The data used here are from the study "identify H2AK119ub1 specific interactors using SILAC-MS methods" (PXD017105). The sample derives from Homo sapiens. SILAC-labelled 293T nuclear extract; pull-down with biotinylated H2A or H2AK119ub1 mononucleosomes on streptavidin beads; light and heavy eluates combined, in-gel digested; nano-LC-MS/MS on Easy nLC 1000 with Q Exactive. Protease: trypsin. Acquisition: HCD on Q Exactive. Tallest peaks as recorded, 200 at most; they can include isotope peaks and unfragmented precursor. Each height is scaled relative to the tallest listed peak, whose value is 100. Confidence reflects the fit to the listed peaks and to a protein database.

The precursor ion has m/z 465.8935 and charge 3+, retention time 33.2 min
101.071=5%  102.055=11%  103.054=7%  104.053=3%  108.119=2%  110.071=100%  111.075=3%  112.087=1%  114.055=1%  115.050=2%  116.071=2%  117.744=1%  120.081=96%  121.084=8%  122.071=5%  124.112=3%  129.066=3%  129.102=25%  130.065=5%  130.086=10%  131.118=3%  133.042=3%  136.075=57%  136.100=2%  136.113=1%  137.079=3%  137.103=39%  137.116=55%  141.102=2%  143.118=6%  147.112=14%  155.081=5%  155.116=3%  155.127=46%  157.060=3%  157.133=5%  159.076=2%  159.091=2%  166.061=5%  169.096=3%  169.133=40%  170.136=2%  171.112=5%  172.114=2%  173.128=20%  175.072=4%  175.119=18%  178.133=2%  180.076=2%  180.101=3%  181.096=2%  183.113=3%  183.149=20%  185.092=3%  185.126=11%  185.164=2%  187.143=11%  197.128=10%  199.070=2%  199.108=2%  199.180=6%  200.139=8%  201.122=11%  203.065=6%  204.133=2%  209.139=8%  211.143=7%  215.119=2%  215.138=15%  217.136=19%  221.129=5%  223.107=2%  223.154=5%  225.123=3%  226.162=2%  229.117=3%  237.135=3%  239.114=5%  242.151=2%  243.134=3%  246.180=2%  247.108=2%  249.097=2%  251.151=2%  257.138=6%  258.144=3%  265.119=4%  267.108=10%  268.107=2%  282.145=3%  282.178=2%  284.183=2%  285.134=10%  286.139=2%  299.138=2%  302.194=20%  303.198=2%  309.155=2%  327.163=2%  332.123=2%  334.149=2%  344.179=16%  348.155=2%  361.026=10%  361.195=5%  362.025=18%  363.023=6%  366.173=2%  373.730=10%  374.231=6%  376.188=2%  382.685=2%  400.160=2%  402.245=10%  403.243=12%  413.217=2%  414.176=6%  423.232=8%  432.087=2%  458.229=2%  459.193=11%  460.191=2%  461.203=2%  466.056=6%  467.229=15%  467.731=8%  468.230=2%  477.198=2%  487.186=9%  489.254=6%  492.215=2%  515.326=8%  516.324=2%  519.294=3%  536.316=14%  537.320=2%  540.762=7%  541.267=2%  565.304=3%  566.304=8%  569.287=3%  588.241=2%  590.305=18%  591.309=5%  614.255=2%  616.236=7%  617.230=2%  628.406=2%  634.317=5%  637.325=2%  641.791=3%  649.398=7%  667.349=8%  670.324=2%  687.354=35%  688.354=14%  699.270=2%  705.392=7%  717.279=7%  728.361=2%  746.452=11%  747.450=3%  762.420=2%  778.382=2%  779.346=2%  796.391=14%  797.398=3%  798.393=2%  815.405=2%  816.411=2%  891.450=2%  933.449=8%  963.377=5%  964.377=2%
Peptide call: ISDFHETYTFK[Label:13C(6)15N(2)]
Confidence: secure
Cleavages seen: 10 of 10
Source protein: BCL-6 corepressor (BCOR, Q6W2J9)
Neutral mass: 1394.659 Da
Order not shown by the fragments: none
Peak annotations: 102.055 immonium E; 110.071 immonium H; 111.075 immonium H isotope; 120.081 immonium F; 121.084 immonium F isotope; 136.075 immonium Y; 137.079 immonium Y isotope; 137.116 y1-H2O; 155.127 y1; 173.128 a2; 183.113 b2-H2O; 201.122 b2; 284.183 y2-H2O; 302.194 y2; 303.198 y2 isotope; 400.160 DFH internal; 403.243 y3; 414.176 FHE internal; 540.762 y8^2; 541.267 y8^2 isotope; 566.304 y4; 641.791 y10^2; 667.349 y5; 778.382 y6-H2O; 796.391 y6; 797.398 y6 isotope; 933.449 y7